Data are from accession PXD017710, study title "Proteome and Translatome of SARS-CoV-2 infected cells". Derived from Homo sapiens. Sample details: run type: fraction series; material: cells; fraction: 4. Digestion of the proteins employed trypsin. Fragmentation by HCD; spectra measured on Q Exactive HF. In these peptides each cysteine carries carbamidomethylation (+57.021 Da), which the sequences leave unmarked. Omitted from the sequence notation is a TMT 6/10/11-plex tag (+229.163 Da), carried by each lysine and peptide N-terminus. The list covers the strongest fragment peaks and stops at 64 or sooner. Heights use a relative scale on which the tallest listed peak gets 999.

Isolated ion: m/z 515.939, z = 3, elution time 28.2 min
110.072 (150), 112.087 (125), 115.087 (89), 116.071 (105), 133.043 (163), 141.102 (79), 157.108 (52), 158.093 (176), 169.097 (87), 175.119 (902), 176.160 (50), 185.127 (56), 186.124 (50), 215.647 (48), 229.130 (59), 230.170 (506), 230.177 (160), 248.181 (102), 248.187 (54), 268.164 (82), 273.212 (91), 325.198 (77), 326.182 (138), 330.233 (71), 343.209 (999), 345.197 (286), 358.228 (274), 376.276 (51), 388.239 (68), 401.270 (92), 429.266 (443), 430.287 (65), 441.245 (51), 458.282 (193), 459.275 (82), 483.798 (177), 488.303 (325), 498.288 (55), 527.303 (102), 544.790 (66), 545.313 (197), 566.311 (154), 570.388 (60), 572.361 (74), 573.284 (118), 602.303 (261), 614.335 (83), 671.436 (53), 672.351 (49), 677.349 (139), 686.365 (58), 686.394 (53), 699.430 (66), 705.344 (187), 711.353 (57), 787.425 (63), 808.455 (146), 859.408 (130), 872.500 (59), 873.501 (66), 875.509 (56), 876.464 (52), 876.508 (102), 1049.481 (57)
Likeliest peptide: DISCLNRDPAR - almost certain
Modifications: only the fixed ones
Monoisotopic mass: 1544.7932 Da
Matched intensity: 55%
Bond coverage: 8 of 10
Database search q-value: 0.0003
Protein's organism: Homo sapiens
Observed mass: 1544.795 Da
Order taken from the database: L5-N6, P9-A10
Matched peaks: y(1)+ (175.12), y(3)+ (343.21), y(5)+ (614.34), b(1)+ (345.20), b(2)+ (458.28), b(3)+ (545.31), b(4)+ (705.34), b(7)++ (544.79), b(8)++ (602.30), y(1)-H2O+ (157.11), y(1)-NH3+ (158.09), y(2)-NH3+ (229.13), y(3)-H2O+ (325.20), y(3)-NH3+ (326.18), y(6)-NH3+ (711.35), b(3)-H2O+ (527.30), b(10)-H2O++ (677.35), a(2)+ (430.29), int(PA-CO) (141.10), int(PA) (169.10), Imm-R-NH3 (112.09), Imm-C(cam) (133.04), whole tag (230.17)